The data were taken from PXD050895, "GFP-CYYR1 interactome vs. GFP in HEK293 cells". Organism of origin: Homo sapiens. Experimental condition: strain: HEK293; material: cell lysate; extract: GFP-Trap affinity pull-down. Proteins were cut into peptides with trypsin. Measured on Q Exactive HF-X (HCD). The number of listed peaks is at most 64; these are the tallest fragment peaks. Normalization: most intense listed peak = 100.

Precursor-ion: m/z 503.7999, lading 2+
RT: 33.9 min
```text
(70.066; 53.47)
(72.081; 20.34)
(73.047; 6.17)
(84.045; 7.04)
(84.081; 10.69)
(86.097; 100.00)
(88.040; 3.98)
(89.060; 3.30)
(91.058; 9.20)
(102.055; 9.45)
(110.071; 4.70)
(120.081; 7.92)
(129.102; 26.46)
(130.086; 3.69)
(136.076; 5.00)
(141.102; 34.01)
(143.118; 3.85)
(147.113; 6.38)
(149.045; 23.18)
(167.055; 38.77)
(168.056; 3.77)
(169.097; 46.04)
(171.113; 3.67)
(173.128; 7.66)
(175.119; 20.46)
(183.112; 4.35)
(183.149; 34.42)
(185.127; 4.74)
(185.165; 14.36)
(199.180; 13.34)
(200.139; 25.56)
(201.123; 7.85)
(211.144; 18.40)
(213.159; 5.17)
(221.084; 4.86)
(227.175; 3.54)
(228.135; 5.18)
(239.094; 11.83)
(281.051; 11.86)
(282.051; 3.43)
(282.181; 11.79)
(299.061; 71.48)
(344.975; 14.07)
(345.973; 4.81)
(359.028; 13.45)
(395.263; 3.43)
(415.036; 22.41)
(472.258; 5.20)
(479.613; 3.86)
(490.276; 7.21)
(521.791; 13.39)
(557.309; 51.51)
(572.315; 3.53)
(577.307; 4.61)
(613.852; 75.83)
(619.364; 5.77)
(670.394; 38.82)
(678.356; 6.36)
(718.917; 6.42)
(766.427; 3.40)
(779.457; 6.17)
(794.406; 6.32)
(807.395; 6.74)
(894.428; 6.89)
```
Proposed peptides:
#1 NIEVYKLK	0.80
Peak labels:
72.081  imm V
84.045  imm E-H2O
84.081  imm K-NH3
86.097  imm L/I
102.055  imm E
129.102  y1-H2O
130.086  y1-NH3
136.076  imm Y
147.113  y1
200.139  a2
228.135  b2
779.457  y6
Looks chimeric with: LSETSPAFR, 2+, precursor 504.26. Ions: y1 175.119, b2 201.123, y4 490.276, y5 577.307, y6 678.356, y7 807.395, y8 894.428